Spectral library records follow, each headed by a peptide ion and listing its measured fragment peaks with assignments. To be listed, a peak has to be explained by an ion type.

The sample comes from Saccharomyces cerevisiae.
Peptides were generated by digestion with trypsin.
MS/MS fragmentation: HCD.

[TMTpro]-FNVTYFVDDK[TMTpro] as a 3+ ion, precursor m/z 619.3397
120.081	57	imm. F
136.076	72	imm. Y
305.214	40	intact tag
451.320	100	y1
452.283	13	b1
566.326	42	b2
566.351	15	y2
637.398	8	a3
665.394	37	b3
681.373	64	y3
748.430	58	b4-H2O
766.441	40	b4
780.442	25	y4
901.509	12	a5
911.493	15	b5-H2O
927.511	9	y5
929.504	35	b5
1076.571	6	b6
Probability: 99%

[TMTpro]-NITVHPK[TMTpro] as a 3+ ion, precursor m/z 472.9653
110.071	72	imm. H
209.139	2	int VH-CO
235.118	4	int HP
237.134	2	int VH
274.690	14	y2²⁺
305.214	9	intact tag
338.182	1	int TVH
343.219	4	y3²⁺
391.262	1	a1
419.257	30	b1
451.320	29	y1
504.346	8	a2
530.362	1	y2-H2O
532.341	31	b2
548.372	100	y2
605.394	4	a3
615.378	25	b3-H2O
633.389	63	b3
667.421	2	y3-H2O
685.431	5	y3
704.462	14	a4
714.447	16	b4-H2O
732.457	33	b4
841.521	3	a5
869.515	4	b5
885.546	2	y5
Probability: 99%

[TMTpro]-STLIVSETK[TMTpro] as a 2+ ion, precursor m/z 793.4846
305.214	54	intact tag
392.247	37	b1
451.320	46	y1
493.293	27	b2
552.367	48	y2
606.378	100	b3
719.461	97	b4
768.441	78	y4
818.529	62	b5
867.510	35	y5
Probability: 99%